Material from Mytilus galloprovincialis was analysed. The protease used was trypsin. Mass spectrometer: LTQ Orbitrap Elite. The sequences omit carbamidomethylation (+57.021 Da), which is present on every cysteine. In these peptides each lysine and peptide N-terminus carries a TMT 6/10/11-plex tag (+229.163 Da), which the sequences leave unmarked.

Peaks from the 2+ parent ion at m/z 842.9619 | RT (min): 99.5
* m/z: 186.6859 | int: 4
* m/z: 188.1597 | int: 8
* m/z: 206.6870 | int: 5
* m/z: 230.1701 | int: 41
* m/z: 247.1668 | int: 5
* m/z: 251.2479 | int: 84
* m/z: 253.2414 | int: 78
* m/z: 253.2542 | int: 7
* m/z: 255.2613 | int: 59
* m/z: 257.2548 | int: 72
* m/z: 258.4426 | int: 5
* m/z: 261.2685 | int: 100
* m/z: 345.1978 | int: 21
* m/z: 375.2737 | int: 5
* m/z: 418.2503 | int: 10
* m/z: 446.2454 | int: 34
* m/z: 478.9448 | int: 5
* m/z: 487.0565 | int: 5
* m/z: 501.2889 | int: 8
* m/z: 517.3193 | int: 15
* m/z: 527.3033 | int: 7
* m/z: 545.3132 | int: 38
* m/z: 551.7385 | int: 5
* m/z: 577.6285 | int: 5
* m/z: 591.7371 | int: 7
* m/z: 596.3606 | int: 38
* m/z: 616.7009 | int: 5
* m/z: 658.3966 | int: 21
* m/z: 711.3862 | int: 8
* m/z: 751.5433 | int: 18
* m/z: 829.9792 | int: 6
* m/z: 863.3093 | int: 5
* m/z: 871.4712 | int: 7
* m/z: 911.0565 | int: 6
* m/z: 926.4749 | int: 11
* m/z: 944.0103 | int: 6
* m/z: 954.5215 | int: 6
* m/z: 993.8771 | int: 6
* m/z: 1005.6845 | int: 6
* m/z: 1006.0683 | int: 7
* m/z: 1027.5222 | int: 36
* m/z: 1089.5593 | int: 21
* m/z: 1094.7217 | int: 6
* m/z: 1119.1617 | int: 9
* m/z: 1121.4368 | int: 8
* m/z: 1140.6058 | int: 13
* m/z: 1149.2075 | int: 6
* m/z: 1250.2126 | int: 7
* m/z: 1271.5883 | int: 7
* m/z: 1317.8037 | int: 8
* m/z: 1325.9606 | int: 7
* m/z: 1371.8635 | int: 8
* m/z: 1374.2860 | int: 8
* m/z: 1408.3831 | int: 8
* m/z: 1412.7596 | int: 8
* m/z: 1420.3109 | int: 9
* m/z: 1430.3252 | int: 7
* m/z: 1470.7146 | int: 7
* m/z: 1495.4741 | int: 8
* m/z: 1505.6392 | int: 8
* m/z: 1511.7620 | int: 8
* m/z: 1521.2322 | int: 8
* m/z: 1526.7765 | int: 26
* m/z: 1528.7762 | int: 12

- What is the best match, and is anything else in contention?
    DTVITNTDGYK (99%)

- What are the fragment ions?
  230.1701 cleaved tag | 345.1978 b1 | 418.2503 a2 | 446.2454 b2 | 517.3193 a3 | 527.3033 b3-H2O | 545.3132 b3 | 596.3606 y3 | 658.3966 b4 | 711.3862 y4 | 926.4749 y6 | 1027.5222 y7 | 1089.5593 b8 | 1140.6058 y8

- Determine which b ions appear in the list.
  b1, b2, b3, b4 and b8.

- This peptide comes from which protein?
  CD109 antigen (MGAL_10B009140, A0A8B6GYA0), residues 21 to 31.

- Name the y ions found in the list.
  y3, y4, y6, y7 and y8.

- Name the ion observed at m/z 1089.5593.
  mz=1089.5593; ion=b8; description=the first 8 residues (DTVITNTD), charge 1+